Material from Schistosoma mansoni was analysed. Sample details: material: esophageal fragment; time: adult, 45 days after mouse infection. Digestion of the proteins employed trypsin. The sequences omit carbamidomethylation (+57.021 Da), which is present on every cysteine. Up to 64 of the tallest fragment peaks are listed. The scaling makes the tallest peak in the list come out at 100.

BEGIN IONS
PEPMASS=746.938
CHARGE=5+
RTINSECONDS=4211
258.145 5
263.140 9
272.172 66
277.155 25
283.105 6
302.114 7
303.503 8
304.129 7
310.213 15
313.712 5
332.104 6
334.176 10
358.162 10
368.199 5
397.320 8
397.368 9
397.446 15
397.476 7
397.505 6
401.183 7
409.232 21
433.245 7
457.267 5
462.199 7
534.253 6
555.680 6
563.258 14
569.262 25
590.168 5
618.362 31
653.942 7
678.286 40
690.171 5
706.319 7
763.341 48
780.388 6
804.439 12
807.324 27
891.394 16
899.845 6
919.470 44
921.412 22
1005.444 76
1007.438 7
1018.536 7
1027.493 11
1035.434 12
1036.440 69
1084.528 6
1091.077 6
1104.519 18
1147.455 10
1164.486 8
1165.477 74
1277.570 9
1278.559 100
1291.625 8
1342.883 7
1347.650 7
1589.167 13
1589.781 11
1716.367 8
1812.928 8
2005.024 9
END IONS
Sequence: GKGIYVWDVEGNCYMDFLSAYSAVNQGHCHPR [probable, 90%]
Backbone bonds with an ion: 13 of 31; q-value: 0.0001; Order taken from the database: G1-V6, E10-S22, P31-R32
What each peak is: 258.145 -> int(SAV) | 263.140 -> int(YV) | 272.172 -> y2 | 277.155 -> int(IY) | 302.114 -> int(WD) | 332.104 -> int(GNC) | 334.176 -> int(GIY) | 401.183 -> int(VWD) | 409.232 -> y3 | 433.245 -> int(GIYV) | 569.262 -> y4 | 618.362 -> b6 | 706.319 -> y5 | 763.341 -> y6 | 804.439 -> b7 | 891.394 -> y7 | 919.470 -> b8 | 1005.444 -> y8 | 1018.536 -> b9 | 1104.519 -> y9 | 1278.559 -> b22^2